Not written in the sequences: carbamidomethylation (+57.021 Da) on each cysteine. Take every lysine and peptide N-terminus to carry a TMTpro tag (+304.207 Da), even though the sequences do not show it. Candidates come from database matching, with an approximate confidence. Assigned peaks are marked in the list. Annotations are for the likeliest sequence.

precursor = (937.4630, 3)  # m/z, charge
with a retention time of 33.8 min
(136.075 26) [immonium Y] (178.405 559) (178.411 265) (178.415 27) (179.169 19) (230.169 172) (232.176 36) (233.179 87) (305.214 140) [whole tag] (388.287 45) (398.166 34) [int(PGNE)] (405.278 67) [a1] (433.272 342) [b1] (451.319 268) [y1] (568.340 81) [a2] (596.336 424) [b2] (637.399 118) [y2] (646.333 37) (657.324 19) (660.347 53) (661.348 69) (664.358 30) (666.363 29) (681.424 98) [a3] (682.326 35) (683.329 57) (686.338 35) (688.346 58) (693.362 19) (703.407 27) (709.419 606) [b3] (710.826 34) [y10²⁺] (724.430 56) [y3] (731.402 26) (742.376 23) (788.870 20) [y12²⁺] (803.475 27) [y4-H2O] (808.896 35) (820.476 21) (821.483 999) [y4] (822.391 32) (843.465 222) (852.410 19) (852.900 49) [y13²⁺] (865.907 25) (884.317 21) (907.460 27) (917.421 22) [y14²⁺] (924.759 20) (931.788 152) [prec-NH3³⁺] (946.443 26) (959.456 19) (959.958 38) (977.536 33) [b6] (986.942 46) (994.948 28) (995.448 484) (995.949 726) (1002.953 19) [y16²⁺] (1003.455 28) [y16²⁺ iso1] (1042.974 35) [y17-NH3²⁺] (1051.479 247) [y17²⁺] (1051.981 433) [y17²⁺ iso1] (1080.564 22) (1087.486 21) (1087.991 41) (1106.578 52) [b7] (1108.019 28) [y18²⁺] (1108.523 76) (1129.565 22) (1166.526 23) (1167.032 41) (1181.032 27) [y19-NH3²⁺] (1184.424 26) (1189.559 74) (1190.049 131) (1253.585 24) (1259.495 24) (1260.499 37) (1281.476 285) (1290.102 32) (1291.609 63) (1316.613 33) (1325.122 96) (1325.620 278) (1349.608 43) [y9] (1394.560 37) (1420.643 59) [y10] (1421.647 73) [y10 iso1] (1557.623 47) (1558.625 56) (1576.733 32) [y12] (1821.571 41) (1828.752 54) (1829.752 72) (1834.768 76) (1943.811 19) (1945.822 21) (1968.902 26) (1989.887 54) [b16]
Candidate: QYLPGNEQGVACSGSDPSWK with a sodium ion in place of a proton (+21.982 Da); the site is not settled, 90%
Observed mass: 2809.367 Da

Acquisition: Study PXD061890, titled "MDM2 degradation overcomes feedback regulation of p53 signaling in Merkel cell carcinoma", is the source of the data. The origin of the sample is Homo sapiens. Proteins were cut into peptides with trypsin. The peptide ions were fragmented by HCD; the mass spectrometer was Orbitrap Fusion Lumos.